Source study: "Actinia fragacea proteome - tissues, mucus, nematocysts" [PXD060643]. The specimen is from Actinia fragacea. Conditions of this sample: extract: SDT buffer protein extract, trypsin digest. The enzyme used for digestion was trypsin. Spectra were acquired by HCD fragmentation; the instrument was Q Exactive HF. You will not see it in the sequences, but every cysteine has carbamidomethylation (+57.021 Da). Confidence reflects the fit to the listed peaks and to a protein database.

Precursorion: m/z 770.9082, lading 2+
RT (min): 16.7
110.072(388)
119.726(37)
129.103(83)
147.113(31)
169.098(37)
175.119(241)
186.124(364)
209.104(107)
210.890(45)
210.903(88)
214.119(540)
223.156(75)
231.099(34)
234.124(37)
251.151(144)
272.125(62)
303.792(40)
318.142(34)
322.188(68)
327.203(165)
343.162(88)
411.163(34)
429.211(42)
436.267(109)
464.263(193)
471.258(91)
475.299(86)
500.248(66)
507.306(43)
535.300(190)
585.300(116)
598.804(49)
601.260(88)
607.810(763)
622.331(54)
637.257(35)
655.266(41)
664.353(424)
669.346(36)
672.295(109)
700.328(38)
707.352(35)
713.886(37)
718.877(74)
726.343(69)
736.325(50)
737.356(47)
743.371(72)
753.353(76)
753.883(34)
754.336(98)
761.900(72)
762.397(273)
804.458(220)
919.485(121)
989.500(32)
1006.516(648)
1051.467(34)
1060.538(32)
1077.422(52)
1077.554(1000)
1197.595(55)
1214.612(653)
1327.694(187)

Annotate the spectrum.
y1 +R = 175.12; y4 +TAK = 475.30; y7 +SLE = 804.46; y8 +D = 919.49; y9 +S = 1006.52; y10 +A = 1077.55; y11 +H = 1214.61; y11^2 = 607.81; y12 +L = 1327.69; y12^2 = 664.35; y13^2 +V = 713.89; b2 +NV = 214.12; b3 +L = 327.20; b4 +H = 464.26; b5 +A = 535.30; b6 +S = 622.33; b7 +D = 737.36; y11-NH3 = 1197.60; y11-H2O^2 = 598.80; a2 = 186.12; a4 = 436.27; a5 = 507.31; precursor-H2O^2 = 761.90; precursor-NH3^2 = 762.40; HA internal = 209.10; LH-CO internal = 223.16; ET internal = 231.10; LH internal = 251.15; LHA internal = 322.19; HASD internal = 411.16; imm H = 110.07

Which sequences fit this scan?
{"NVLHASDSLETAKR": "very strong"}